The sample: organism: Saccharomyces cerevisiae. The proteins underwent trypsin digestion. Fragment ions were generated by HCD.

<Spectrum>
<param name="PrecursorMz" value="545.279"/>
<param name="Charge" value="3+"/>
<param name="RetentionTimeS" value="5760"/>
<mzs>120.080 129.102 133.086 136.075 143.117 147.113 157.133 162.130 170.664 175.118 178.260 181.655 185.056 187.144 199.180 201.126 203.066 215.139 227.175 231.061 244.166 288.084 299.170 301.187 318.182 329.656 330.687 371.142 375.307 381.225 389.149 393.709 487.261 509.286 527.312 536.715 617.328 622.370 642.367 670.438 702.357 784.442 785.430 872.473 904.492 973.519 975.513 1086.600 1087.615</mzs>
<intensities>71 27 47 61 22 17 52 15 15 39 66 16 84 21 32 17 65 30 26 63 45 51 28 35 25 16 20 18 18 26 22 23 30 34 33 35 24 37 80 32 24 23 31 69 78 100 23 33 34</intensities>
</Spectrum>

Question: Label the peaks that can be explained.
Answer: 147.113 [y1+ +K], 244.166 [y2+ +P], 381.225 [y3+ +H], 509.286 [y4+ +Q], 622.370 [y5+ +L], 785.430 [y6+ +Y], 872.473 [y7+ +S], 973.519 [y8+ +T], 487.261 [y8++], 1086.600 [y9+ +L], 231.061 [b2+ +DD], 288.084 [b3+ +G], 129.102 [y1-H2O+], 203.066 [a2+], 187.144 [internal LT-CO], 199.180 [internal IL-CO], 215.139 [internal LT], 227.175 [internal IL], 318.182 [internal GFI], 120.080 [Imm-F], 136.075 [Imm-Y]

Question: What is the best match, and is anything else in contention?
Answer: DDGFILTSYLQHPK, high